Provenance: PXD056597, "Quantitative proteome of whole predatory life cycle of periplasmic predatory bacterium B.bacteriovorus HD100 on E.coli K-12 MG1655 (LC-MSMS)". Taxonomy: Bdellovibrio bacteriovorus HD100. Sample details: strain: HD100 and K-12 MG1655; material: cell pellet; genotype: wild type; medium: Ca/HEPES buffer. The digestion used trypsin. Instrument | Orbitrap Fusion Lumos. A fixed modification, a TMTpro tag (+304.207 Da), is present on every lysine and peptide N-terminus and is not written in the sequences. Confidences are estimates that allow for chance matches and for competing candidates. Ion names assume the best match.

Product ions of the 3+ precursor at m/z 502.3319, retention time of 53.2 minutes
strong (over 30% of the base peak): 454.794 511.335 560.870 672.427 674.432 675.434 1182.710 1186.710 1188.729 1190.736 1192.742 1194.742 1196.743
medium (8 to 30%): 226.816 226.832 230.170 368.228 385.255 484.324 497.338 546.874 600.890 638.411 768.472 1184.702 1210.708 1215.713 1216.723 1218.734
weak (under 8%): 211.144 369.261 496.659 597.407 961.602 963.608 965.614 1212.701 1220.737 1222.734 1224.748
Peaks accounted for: b5^2 at 560.87 | b4^2 at 511.34 | b3^2 at 454.79 | y3 at 385.26 | y3-17 at 368.23 | y7 at 768.47 | y4 at 484.32 | parent-17^3 at 496.66 | y5 at 597.41 | b1^2 at 369.26
Putative IDs:
#1 KGNIVPLR (confidence 0.99)
Elemental formula: C56[13C]14H123N15[15N]4O16 | Precursor error: -0.5 ppm | Intensity explained: 23% | Bonds covered: 4 of 7 | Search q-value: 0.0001 | Protein: Arginine--tRNA ligase (argS, Q6MLI2) | Protein positions: 387-394 | Protein's organism: Bdellovibrio bacteriovorus | Neutral mass: 1503.974 Da